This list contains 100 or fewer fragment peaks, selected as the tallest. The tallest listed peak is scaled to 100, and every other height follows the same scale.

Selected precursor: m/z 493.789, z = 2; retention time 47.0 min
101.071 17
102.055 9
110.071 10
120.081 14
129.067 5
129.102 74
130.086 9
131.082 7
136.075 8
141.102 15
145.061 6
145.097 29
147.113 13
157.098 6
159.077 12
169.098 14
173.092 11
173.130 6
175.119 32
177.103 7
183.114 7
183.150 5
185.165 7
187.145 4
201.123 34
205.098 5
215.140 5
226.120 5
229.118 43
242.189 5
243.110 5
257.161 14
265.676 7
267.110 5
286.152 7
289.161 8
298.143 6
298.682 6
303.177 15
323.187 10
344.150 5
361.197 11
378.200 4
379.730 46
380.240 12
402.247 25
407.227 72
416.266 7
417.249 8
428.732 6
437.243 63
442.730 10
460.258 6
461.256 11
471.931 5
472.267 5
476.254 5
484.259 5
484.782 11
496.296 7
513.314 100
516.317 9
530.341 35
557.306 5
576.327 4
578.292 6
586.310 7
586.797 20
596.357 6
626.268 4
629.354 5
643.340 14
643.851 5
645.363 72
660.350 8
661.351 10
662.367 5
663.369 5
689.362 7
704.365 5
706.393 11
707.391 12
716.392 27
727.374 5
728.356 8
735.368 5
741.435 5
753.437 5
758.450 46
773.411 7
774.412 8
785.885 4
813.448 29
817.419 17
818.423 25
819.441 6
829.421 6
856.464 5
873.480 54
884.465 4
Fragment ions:
175.12 → y1
201.12 → a2
229.12 → b2
257.16 → y4-NH3 2+
265.68 → y4 2+
289.16 → y2
323.19 → y5 2+
379.73 → y6 2+
402.25 → y3
428.73 → y7-NH3 2+
437.24 → y7 2+
484.78 → p-H2O 2+
513.31 → y4-NH3
530.34 → y4
645.36 → y5
758.45 → y6
873.48 → y7
Best candidate: IDLDKLNR
Confidence: 90%
Alternative assignments: -
PTMs: none | Chemical formula: C42H75N13O14 | Theoretical neutral mass: 985.5556 Da | Source protein: Translation initiation factor IF-2 (infB, A0A139KU12) | Residues: 113-120 | Neutral mass: 985.563 Da | Order not fixed by the main ion series: none
Looks chimeric with: TAPAEVLER, 2+, precursor 493.27. Ions: b2 173.09, y3 417.25, y4 516.32, y6 716.39, y7 813.45

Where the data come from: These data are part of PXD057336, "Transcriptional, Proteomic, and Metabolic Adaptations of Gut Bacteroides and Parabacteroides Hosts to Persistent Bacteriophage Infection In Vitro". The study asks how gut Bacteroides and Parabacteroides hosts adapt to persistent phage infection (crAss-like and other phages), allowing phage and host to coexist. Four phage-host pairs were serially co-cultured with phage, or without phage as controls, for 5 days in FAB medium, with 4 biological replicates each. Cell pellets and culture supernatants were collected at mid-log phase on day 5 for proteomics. Digest: trypsin. The instrument was Orbitrap Exploris 480, and the fragmentation method was HCD.